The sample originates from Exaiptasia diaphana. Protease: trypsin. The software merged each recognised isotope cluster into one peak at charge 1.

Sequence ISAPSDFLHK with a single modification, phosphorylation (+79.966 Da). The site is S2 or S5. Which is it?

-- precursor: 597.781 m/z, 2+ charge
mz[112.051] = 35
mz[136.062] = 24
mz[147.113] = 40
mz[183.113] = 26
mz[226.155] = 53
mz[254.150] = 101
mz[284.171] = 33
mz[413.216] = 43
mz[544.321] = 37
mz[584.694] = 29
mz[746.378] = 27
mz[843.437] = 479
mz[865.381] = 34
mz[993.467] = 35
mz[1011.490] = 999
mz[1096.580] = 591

There is a fit between y6 at 746.378 and y7 at 843.437 and S2, and none between y6 at 746.378 and y7 at 843.437 and S5. The peptide is IS(+79.97)APSDFLHK, with the modification on S2.

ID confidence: 0.99
Assignments: 147.113 (y1) | 183.113 (b2-98) | 254.150 (b3-98) | 284.171 (y2) | 413.216 (y7-18^2) | 544.321 (y4) | 746.378 (y6) | 843.437 (y7)